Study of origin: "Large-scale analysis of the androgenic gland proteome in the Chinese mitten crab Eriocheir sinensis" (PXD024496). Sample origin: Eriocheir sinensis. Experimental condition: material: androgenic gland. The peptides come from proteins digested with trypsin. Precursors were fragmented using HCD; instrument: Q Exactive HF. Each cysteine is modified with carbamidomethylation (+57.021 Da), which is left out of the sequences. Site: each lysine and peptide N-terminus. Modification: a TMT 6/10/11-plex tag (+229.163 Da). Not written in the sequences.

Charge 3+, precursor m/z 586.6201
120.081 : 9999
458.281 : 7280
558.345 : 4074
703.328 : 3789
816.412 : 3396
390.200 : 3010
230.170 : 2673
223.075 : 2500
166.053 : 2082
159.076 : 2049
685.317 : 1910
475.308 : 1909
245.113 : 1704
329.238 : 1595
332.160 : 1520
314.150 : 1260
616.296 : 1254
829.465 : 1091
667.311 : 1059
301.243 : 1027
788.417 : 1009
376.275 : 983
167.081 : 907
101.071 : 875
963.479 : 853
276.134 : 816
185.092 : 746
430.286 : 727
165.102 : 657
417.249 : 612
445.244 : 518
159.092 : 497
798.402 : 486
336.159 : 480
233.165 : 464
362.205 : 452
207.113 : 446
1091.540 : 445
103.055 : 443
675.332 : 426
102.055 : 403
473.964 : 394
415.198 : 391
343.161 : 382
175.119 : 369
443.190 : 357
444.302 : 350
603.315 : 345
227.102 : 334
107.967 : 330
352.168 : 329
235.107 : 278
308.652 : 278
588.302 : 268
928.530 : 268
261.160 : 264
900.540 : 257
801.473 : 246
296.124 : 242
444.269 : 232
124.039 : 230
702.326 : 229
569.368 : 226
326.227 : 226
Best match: CPESLFQPSFLGM(ox) (prob. 99%)
Mods: oxidation on M13 | Elemental formula: C76[13C]4H121N16[15N]O23S2 | Calculated monoisotopic mass: 1756.8367 Da | Precursor error: +1.0 ppm | Cleavages seen: 9 of 12 | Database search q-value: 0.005 | Protein: Skeletal muscle actin 1 (ActSK1, A0A0B5J9E4) | Location: 258-270
Marked peaks:
120.081 : 9999 imm(F)
458.281 : 7280 ?
558.345 : 4074 ?
703.328 : 3789 b4
816.412 : 3396 b5
390.200 : 3010 b1
230.170 : 2673 whole tag
223.075 : 2500 y2
166.053 : 2082 y1
159.076 : 2049 y2-CH4SO
685.317 : 1910 b4-H2O
475.308 : 1909 ?
245.113 : 1704 ?
329.238 : 1595 ?
332.160 : 1520 int PSF
314.150 : 1260 int PSF-H2O
616.296 : 1254 b3
829.465 : 1091 ?
667.311 : 1059 y6
301.243 : 1027 ?
788.417 : 1009 a5
376.275 : 983 ?
167.081 : 907 int PS-H2O
101.071 : 875 imm(Q)
963.479 : 853 b6
276.134 : 816 int FQ
185.092 : 746 int PS
430.286 : 727 ?
165.102 : 657 ?
417.249 : 612 ?
445.244 : 518 int PSFL
159.092 : 497 ?
798.402 : 486 b5-H2O
336.159 : 480 y3
233.165 : 464 int LF-CO
362.205 : 452 a1
207.113 : 446 int SF-CO
1091.540 : 445 b7
103.055 : 443 ?
675.332 : 426 a4
102.055 : 403 imm(E)
473.964 : 394 ?
415.198 : 391 ?
343.161 : 382 ?
175.119 : 369 ?
443.190 : 357 ?
444.302 : 350 ?
603.315 : 345 y6-CH4SO
227.102 : 334 int PE
107.967 : 330 ?
352.168 : 329 ?
235.107 : 278 int SF
308.652 : 278 ?
588.302 : 268 a3
928.530 : 268 ?
261.160 : 264 int LF
900.540 : 257 ?
801.473 : 246 ?
296.124 : 242 ?
444.269 : 232 ?
124.039 : 230 ?
702.326 : 229 ?
569.368 : 226 ?
326.227 : 226 ?